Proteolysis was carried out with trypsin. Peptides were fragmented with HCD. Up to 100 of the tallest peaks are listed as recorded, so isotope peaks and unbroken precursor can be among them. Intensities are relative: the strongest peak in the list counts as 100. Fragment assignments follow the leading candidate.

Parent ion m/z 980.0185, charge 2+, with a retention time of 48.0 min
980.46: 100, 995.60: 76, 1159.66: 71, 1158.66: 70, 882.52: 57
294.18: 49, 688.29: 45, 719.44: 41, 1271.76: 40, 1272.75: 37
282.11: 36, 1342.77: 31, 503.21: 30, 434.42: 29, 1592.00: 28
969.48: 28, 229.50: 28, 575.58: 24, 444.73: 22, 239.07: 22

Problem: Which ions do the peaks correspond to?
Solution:
294.18	y2 +FK
719.44	y6
882.52	y7 +Y
995.60	y8 +L
1158.66	y9 +Y
1271.76	y10 +L
1342.77	y11 +A
503.21	b5
688.29	b7 +NA
1159.66	y9 13C

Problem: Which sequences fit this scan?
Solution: DTTNANALYLYALQIFK [99%]